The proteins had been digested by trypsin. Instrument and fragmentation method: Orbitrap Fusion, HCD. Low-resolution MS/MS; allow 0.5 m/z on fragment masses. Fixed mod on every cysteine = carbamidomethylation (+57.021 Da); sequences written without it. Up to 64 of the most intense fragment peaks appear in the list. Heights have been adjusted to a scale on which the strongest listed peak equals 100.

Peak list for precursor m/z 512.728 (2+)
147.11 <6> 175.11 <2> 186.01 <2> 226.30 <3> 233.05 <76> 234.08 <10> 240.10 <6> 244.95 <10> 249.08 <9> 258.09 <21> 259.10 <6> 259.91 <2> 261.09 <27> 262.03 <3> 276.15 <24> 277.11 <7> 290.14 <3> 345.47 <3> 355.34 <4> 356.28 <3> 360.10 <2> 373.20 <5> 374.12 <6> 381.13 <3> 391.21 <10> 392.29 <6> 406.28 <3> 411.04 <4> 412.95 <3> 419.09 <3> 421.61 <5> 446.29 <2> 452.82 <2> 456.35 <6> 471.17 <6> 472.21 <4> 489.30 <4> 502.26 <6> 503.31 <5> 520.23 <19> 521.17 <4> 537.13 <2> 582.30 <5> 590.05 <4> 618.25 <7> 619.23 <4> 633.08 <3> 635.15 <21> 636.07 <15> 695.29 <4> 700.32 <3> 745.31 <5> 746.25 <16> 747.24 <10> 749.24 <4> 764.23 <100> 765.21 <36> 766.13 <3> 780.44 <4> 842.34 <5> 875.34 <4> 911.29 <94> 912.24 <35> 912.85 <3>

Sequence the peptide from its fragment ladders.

Charge 2+ and m/z 512.728 put the neutral mass of the precursor at 1023.441 Da.

Reading from the C-terminal end, the y series starts at water plus a proton (19.018):
y1 147.11: +128.09 = K/Q
y2 276.15: +129.04 = E
y3 391.21: +115.06 = D
y4 520.23: +129.02 = E
y5 635.15: +114.92 = D
y6 764.23: +129.08 = E
y7 911.29: +147.06 = F
Last y -> MH+ (whole peptide): 113.16 = L/I

b series, read from the N-terminus, beginning at a proton (1.007):
b2 261.09: +260.08 = a gap that could be E + M, or F + L/I, or L/I + M(+15.99), or P + Y
b 749.24: +488.15 = a stretch of undetermined residues
Delta mass, final b ion to full peptide (MH+ minus water): 257.20 = a gap that could be A + W, or C(+57.02) + P, or E + K/Q, or R + T

Record: peptide IFEDEDEK, matched; mass 1023.440 Da, calculated. The steps do not tell L from I or K from Q, so the letters chosen there are not shown by the ladders.

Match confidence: secure, 99%
Explained peaks: y1 147.11 | a2 233.05 | y2-H2O 258.09 | b2 261.09 | y2 276.15 | y3 391.21 | y4-H2O 502.26 | y4 520.23 | y4 M+1 521.17 | y5-NH3 618.25 | y5 635.15 | y6-H2O 746.25 | b6 749.24 | y6 764.23 | y6 M+1 765.21 | y7 911.29 | y7 M+1 912.24